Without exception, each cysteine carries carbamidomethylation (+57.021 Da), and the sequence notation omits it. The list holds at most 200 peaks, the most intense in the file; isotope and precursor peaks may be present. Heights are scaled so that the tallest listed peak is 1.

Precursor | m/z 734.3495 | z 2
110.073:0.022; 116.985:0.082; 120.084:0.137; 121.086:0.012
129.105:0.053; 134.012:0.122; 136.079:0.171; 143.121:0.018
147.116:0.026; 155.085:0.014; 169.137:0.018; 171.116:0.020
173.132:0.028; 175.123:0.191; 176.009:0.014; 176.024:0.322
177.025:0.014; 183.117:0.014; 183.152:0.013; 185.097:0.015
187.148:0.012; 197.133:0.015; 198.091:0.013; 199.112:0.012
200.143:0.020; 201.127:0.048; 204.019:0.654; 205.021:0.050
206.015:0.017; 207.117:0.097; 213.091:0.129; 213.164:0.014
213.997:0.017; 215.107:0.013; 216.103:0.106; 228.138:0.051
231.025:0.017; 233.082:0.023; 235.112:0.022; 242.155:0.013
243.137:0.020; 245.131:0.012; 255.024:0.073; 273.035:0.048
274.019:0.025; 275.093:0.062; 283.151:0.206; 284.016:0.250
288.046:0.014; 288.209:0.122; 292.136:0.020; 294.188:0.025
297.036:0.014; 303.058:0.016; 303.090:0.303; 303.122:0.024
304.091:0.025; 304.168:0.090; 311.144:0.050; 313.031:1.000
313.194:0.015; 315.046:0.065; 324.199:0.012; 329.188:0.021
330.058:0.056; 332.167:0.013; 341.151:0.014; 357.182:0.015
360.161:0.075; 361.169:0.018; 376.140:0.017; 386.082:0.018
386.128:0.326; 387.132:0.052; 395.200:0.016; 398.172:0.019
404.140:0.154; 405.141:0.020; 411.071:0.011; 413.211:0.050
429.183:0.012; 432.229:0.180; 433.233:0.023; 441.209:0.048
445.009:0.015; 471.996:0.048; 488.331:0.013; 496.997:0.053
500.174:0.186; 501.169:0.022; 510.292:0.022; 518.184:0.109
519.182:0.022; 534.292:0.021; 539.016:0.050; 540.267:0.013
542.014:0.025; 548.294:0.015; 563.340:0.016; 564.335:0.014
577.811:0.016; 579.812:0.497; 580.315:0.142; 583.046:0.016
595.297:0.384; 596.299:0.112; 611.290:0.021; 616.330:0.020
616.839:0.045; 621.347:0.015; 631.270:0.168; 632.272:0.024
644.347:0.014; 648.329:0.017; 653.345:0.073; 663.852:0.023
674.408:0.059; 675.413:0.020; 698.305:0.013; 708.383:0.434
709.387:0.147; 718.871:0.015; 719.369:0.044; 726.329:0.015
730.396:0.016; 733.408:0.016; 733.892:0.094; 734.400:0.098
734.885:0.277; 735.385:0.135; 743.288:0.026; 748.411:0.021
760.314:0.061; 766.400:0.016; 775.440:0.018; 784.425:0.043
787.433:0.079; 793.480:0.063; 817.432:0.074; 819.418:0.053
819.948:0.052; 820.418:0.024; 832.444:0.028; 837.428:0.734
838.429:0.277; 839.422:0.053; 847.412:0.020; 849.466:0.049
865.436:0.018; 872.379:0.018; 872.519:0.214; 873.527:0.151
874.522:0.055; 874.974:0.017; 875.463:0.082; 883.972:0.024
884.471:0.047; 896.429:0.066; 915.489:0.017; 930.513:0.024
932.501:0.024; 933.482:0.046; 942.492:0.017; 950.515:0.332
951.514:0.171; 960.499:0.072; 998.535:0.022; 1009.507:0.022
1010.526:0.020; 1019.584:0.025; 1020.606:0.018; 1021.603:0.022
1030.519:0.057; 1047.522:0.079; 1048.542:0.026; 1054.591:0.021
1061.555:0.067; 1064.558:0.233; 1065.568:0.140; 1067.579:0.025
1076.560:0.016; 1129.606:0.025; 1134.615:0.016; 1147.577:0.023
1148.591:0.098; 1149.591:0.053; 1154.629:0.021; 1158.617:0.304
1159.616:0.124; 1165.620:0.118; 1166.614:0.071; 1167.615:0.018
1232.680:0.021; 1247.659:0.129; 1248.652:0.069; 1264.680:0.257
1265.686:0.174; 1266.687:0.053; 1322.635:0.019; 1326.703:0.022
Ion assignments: [(1064.558, "y8"), (136.079, "imm Y"), (1065.568, "y8 isotope"), (1047.522, "y8-NH3"), (760.314, "b6"), (933.482, "y7-NH3"), (743.288, "b6-NH3"), (932.501, "y7-H2O"), (1147.577, "y9-H2O"), (501.169, "b4-NH3")]
Shortlist:
1) (+43.01)-CVTNLELYQER [uncertain]
Precursor neutral mass: 1466.684 Da

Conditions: Organism: Homo sapiens. Peptides were generated by digestion with trypsin. Which fragmentation method? HCD.